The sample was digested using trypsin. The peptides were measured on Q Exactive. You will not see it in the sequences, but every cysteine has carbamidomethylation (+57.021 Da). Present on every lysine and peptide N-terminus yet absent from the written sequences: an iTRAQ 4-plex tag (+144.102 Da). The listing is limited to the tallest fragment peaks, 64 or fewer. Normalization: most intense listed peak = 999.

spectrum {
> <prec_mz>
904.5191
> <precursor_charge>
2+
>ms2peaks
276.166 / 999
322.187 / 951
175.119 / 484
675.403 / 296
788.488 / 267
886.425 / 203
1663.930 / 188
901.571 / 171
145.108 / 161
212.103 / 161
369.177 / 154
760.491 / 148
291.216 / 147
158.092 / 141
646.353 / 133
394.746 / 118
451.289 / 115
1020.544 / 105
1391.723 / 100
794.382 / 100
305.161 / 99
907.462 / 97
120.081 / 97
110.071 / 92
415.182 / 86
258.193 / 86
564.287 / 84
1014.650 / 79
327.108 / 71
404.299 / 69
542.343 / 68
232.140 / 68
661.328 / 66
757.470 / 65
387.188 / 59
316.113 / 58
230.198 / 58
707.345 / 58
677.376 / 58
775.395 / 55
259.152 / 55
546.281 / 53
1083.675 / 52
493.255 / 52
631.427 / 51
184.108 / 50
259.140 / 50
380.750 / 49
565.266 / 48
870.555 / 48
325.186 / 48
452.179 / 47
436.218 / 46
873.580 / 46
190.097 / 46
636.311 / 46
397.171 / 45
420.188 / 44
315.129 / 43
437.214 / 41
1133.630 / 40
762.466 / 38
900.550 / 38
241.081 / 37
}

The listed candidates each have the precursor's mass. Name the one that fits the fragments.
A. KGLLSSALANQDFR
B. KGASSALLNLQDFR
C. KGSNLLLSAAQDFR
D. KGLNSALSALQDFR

C, i.e. KGSNLLLSAAQDFR. Matches among the b and y ions: 5 for A, 5 for B, 15 for C and 7 for D.

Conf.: 0.99
Explained peaks: {"imm. F": 120.081, "tag ion": 145.108, "y1-NH3": 158.092, "y1": 175.119, "y2-NH3": 305.161, "AQD internal": 315.129, "y2": 322.187, "y3-NH3": 420.188, "y3": 437.214, "b8-H2O^2+": 542.343, "y4": 565.266, "y5": 636.311, "b4": 675.403, "y6": 707.345, "a5": 760.491, "b5": 788.488, "y7": 794.382, "a6": 873.580, "b6": 901.571, "y8": 907.462, "b7": 1014.650, "y9": 1020.544, "b8-H2O": 1083.675, "y10": 1133.630, "y13": 1391.723}